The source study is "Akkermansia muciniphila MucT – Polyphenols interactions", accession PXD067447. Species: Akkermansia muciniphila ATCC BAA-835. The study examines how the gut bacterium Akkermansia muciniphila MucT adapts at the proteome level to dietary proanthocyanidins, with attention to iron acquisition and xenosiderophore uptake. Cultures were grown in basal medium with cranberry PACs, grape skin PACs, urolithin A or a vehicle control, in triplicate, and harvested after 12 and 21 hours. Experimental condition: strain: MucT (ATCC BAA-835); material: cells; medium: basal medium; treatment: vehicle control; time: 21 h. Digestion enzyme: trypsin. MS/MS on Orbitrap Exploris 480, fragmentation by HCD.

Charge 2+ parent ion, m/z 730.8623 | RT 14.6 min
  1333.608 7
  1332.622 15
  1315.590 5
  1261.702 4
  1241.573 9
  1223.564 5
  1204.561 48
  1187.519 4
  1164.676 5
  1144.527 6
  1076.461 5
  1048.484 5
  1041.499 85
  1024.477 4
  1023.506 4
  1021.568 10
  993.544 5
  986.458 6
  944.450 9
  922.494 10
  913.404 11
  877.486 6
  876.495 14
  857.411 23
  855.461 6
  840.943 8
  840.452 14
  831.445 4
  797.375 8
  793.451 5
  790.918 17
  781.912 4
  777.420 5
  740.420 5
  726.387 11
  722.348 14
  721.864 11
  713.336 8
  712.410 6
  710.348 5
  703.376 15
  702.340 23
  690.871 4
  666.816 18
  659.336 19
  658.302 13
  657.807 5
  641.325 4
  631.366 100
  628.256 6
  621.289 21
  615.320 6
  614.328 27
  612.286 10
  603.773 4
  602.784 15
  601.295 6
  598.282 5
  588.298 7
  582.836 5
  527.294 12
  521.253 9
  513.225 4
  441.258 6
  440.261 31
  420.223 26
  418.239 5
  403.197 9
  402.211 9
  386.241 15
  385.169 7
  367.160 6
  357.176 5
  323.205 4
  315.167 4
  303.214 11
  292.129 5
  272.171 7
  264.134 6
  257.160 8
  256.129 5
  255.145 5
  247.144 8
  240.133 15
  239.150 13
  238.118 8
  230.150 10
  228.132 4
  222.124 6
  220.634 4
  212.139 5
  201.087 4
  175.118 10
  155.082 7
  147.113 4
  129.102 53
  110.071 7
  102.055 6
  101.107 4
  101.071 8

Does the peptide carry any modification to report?
No, nothing to report.

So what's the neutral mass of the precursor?
Taking the proton mass 1.00728 off the m/z and then multiplying by 2 gives 1459.710 Da.

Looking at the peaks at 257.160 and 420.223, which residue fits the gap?
Gap: 163.063 | Match: tyrosine (Y) | Residue mass: 163.063

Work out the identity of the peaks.
147.11: y1
303.21: y2
418.24: y3
710.35: y5
797.38: y6
944.45: y7
1041.50: y8
521.25: y8++
1204.56: y9
602.78: y9++
1332.62: y10
666.82: y10++
257.16: b2
420.22: b3
657.81: b10++
129.10: y1-H2O
1024.48: y8-NH3
1315.59: y10-NH3
658.30: y10-NH3++
239.15: b2-H2O
240.13: b2-NH3
402.21: b3-H2O
403.20: b3-NH3
101.11: a1
721.86: precursor-H2O++
722.35: precursor-NH3++
101.07: imm. Q
102.06: imm. E

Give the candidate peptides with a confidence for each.
  KQYPFSYEDRK	secure
Probable co-eluting peptide: TKSAAEAPVKPQTAAEVPGTEQDSSPAPR, charge 4, m/z 730.87; its peaks: y1 175.12, b2 230.15, y2 272.17, y4 440.26, y5 527.29, b6 588.30, y6 614.33, b7 659.34, b9 855.46, y8 857.41, y9 986.46, y11 1144.53, y12 1241.57